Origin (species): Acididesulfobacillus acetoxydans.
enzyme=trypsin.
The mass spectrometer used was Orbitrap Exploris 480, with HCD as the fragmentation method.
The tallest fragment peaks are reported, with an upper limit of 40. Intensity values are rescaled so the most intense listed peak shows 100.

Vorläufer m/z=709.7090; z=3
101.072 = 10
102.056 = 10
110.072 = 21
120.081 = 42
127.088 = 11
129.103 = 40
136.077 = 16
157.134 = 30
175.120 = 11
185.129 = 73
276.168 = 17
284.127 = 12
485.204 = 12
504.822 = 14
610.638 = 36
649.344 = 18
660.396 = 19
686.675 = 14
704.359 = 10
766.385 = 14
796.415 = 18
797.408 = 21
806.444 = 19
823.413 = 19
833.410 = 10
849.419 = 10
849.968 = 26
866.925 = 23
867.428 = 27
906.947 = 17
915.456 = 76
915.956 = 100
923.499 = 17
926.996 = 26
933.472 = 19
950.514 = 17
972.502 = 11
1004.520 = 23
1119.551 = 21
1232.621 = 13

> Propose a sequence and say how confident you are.
IAIPSNGELLDAHFGRAQAF (confidence 0.99)

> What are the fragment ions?
915.956,y(17)^2+ 13C
915.456,y(17)^2+
185.129,b(2)
120.081,Imm-F
610.638,y(17)^3+
157.134,a(2)
867.428,y(16)^2+ 13C
1004.520,y(9)
866.925,y(16)^2+
1119.551,y(10)
110.072,Imm-H
823.413,y(15)^2+
933.472,y(8)
796.415,y(7)
649.344,y(6)
906.947,y(17)-NH3^2+
766.385,y(14)^2+
1232.621,y(11)
485.204,int. PSNGE
972.502,b(19)-H2O^2+
102.056,Imm-E
101.072,Imm-Q